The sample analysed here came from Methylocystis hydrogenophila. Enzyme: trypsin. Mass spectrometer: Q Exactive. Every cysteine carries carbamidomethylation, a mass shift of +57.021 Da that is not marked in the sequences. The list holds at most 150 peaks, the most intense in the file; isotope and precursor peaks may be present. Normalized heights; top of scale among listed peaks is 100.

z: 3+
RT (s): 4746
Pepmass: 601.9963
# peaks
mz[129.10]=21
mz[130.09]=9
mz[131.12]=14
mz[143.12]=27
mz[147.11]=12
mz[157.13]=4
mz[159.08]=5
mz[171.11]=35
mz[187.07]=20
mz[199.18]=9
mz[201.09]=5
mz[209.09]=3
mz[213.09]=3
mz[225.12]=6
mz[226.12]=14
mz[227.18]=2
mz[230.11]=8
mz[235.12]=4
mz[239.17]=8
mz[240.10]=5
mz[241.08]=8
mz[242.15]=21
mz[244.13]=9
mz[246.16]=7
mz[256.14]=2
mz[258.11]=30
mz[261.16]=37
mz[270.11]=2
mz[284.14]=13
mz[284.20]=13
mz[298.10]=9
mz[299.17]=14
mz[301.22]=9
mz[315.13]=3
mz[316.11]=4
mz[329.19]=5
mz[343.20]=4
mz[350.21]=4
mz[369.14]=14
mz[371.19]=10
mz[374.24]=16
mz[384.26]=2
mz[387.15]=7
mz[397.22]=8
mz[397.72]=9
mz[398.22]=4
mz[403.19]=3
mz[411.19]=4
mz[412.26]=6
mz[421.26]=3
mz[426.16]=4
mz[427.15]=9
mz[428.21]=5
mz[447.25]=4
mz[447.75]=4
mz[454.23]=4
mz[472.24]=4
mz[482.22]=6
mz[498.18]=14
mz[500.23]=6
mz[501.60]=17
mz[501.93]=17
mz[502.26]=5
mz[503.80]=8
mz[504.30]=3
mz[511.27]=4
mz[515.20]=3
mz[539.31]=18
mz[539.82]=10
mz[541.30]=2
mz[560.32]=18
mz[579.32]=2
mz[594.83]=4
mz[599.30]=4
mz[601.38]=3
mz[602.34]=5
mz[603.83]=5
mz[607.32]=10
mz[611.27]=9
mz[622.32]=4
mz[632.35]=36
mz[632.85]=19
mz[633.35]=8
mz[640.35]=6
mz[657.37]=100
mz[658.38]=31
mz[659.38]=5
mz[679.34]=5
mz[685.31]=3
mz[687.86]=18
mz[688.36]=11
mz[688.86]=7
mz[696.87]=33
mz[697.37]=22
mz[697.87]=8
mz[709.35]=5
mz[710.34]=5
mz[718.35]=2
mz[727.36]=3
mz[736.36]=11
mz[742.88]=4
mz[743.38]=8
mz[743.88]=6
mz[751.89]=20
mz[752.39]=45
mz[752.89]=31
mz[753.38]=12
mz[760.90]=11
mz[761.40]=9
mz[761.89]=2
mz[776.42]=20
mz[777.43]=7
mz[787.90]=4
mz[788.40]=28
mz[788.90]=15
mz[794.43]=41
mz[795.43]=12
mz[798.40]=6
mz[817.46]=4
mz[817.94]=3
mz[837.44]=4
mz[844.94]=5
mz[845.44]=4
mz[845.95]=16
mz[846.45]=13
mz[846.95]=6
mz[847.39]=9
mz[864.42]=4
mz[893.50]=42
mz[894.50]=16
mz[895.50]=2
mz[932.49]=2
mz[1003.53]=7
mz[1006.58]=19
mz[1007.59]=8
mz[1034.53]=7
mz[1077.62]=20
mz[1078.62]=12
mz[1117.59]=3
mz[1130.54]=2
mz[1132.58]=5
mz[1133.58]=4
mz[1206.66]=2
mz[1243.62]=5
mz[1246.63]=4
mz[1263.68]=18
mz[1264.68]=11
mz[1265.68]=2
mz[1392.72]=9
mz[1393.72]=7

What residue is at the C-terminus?
Lysine, written K.

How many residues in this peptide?
16 residues.

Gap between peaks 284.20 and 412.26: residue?
Difference 128.06, in line with glutamine (Q) (residue mass 128.06).

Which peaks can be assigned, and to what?
147.11 y1; 261.16 y2; 374.24 y3; 560.32 y4; 657.37 y5; 329.19 y5^2+; 794.43 y6; 397.72 y6^2+; 893.50 y7; 447.25 y7^2+; 1006.58 y8; 503.80 y8^2+; 1077.62 y9; 539.31 y9^2+; 1206.66 y10; 603.83 y10^2+; 1263.68 y11; 632.35 y11^2+; 1392.72 y12; 696.87 y12^2+; 760.90 y13^2+; 845.95 y15^2+; 171.11 b2; 284.20 b3; 412.26 b4; 541.30 b5; 727.36 b7; 798.40 b8; 129.10 y1-18; 130.09 y1-17; 244.13 y2-17; 640.35 y5-17; 594.83 y10-18^2+; 687.86 y12-18^2+; 751.89 y13-18^2+; 752.39 y13-17^2+; 837.44 y15-17^2+; 709.35 b7-18; 143.12 a2; 384.26 a4; 159.08 internal-EG-28; 187.07 internal-EG; 201.09 internal-EA; 230.11 internal-QE-28; 235.12 internal-HP; 240.10 internal-QE-18; 242.15 internal-LQ; 256.14 internal-PW-28; 258.11 internal-QE; 284.14 internal-PW; 298.10 internal-EGE-18; 299.17 internal-GLQ; 315.13 internal-QEG; 316.11 internal-EGE; 371.19 internal-LQE; 387.15 internal-EGEA; 397.22 internal-PWI; 421.26 internal-AIVH; 428.21 internal-GLQE; 511.27 internal-PWIN; 398.22 y6^2+ iso1; 447.75 y7^2+ iso1; 504.30 y8^2+ iso1; 539.82 y9^2+ iso1; 632.85 y11^2+ iso1; 633.35 y11^2+ iso2; 658.38 y5 iso1; 659.38 y5 iso2; 688.36 y12-18^2+ iso1; 688.86 y12-18^2+ iso2; 697.37 y12^2+ iso1; 697.87 y12^2+ iso2; 752.89 y13-17^2+ iso1; 753.38 y13-17^2+ iso2; 761.40 y13^2+ iso1; 795.43 y6 iso1; 846.45 y15^2+ iso1; 846.95 y15^2+ iso2; 894.50 y7 iso1; 895.50 y7 iso2; 1007.59 y8 iso1; 1078.62 y9 iso1; 1264.68 y11 iso1; 1265.68 y11 iso2; 1393.72 y12 iso1

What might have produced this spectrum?
LGLQEGEAIVHPWINK (confidence 0.99)

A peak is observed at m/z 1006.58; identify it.
m/z 1006.58, ion y8, the last 8 residues (IVHPWINK), charge 1+.

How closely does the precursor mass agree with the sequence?
The calculated m/z comes out at 601.9966, for an error of -0.5 ppm.

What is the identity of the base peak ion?
Ion: y5. m/z: 657.37. Corresponds to the last 5 residues (PWINK), charge 1+.